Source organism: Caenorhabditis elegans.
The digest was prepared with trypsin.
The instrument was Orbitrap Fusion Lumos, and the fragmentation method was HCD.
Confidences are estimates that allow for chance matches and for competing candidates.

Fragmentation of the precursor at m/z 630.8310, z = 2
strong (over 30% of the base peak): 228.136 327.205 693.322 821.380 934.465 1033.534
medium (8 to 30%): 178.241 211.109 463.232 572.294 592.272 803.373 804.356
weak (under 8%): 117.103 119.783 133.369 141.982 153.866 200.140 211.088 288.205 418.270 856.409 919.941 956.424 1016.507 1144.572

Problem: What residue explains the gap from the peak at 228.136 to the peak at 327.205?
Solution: The interval measures 99.069 and matches valine (V), residue mass 99.068.

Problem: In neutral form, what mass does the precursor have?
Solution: Mass (neutral) 1259.647 Da, computed as (m/z − 1.00728) × 2.

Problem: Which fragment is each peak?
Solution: 200.140 [a2], 211.109 [b2-NH3], 228.136 [b2], 327.205 [b3], 463.232 [y4], 572.294 [y10-H2O++], 592.272 [y5], 693.322 [y6], 803.373 [y7-H2O], 804.356 [y7-NH3], 821.380 [y7], 934.465 [y8], 1016.507 [y9-NH3], 1033.534 [y9], 1144.572 [y10-NH3]

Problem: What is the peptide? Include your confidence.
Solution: VQVIQTENSSR
Chance of being right: 99%

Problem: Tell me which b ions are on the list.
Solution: b2 and b3.